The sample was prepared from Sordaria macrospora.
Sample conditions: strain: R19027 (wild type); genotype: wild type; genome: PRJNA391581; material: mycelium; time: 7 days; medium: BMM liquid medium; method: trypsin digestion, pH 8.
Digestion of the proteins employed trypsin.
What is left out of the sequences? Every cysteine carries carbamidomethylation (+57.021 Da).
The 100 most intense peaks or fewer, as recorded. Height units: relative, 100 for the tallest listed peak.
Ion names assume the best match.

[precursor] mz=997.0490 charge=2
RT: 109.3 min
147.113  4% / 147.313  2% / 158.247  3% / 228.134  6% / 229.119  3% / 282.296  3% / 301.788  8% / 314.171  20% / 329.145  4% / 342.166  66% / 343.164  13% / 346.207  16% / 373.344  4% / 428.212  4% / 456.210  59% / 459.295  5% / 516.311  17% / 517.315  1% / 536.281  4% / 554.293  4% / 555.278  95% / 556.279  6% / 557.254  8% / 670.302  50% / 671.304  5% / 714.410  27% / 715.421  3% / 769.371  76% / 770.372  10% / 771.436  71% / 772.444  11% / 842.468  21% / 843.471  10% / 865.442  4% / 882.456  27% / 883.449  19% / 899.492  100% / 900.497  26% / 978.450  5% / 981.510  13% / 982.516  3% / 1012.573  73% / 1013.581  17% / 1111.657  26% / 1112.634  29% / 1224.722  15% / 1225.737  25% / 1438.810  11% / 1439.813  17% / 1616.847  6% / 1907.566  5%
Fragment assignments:
147.113 y(1) +K
346.207 y(4) +GAA
459.295 y(5) +L
516.311 y(6) +G
714.410 y(8) +PT
771.436 y(9) +G
842.468 y(10) +A
899.492 y(11) +G
1012.573 y(12) +I
1111.657 y(13) +V
1224.722 y(14) +L
1438.810 y(16) +DV
342.166 b(3) +(+42.01)-ADI
456.210 b(4) +N
555.278 b(5) +V
670.302 b(6) +D
769.371 b(7) +V
882.456 b(8) +L
981.510 b(9) +V
865.442 b(8)-NH3
314.171 a(3)
428.212 a(4)
228.134 IN internal
229.119 DI internal
329.145 NVD internal
517.315 y(6)+i
556.279 b(5)+i
671.304 b(6)+i
770.372 b(7)+i
772.444 y(9)+i
843.471 y(10)+i
900.497 y(11)+i
982.516 b(9)+i
1013.581 y(12)+i
1439.813 y(16)+i
Peptide candidates:
1. (+42.01)-ADINVDVLVIGAGPTGLGAAK: 99%
PTMs: acetylation on the N-terminus
Theoretical neutral mass: 1992.0892 Da
Share of listed intensity explained: 87%
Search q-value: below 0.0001
Organism: Sordaria macrospora
Precursor neutral mass: 1992.083 Da
Residues whose order the peaks leave open: A1-I3, P14-T15, G18-A20